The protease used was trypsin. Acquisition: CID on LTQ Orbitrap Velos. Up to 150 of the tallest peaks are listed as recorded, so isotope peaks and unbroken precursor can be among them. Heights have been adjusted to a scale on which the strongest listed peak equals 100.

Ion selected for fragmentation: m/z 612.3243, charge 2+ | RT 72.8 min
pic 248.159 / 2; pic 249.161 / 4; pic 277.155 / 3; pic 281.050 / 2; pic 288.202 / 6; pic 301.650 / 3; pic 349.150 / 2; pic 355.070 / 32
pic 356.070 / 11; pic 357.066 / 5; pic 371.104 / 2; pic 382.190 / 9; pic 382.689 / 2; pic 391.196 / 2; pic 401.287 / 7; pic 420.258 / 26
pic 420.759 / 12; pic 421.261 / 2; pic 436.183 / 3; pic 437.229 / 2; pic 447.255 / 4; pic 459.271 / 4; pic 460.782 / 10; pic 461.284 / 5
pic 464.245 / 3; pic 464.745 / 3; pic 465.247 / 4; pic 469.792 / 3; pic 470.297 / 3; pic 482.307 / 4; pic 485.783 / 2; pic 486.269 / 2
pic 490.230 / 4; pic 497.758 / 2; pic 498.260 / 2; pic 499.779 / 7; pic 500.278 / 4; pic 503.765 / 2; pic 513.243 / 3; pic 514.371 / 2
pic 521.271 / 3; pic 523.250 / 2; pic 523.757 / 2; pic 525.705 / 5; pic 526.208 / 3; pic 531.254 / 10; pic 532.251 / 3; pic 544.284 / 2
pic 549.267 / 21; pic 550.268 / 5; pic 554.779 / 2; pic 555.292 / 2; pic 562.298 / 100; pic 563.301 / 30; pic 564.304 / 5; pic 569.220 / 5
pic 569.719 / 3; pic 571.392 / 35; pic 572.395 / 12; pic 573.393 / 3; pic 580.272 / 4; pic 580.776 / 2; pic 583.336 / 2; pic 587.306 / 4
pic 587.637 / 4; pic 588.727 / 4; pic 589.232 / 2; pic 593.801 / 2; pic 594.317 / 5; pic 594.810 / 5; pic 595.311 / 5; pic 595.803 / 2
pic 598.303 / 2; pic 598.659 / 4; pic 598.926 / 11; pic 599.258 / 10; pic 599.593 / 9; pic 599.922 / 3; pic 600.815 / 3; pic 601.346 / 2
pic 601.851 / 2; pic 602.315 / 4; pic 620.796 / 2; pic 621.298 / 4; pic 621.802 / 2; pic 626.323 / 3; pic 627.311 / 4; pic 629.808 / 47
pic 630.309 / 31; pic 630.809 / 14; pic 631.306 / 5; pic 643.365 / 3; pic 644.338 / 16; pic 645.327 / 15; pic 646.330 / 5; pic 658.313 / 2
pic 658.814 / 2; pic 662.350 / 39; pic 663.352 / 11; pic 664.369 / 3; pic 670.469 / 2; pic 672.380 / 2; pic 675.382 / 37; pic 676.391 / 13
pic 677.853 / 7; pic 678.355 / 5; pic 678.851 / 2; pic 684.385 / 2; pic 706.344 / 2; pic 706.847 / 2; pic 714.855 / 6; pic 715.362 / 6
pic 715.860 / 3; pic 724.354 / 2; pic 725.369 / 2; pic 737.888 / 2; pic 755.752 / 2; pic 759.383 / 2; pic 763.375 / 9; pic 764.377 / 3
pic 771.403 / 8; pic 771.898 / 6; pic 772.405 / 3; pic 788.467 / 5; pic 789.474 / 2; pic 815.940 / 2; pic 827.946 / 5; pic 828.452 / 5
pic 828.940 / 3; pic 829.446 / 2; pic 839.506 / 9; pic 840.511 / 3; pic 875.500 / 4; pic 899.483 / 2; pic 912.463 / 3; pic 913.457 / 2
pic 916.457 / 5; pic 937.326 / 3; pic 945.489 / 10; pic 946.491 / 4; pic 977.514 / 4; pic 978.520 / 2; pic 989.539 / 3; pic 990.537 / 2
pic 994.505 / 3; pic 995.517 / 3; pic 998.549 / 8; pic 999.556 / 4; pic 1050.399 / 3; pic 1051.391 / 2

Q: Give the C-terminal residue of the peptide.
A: That is lysine (K).

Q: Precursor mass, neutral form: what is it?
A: 1222.634 Da, where the mass equals 2 times (m/z − 1.00728).

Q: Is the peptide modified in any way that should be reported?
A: No, there is none to report.

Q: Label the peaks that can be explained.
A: 465.247 y4+; 562.298 y5+ +P; 675.382 y6+ +I; 788.467 y7+ +L; 875.500 y8+ +S; 989.539 y9+ +N; 349.150 b3+ +FSN; 436.183 b4+ +S; 549.267 b5+ +L; 662.350 b6+ +I; 486.269 y9-H2O++; 531.254 b5-H2O+; 644.338 b6-H2O+; 645.327 b6-NH3+; 521.271 a5+; 550.268 b5+ isotope; 563.301 y5+ isotope; 564.304 y5+ 2nd isotope; 646.330 b6-NH3+ isotope; 663.352 b6+ isotope; 676.391 y6+ isotope; 789.474 y7+ isotope; 990.537 y9+ isotope

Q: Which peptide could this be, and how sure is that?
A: {"FSNSLIPFNGK": "very high, 99%"}

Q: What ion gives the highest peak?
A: The peak at m/z 562.298 belongs to y5+, i.e. the last 5 residues (PFNGK), charge 1+.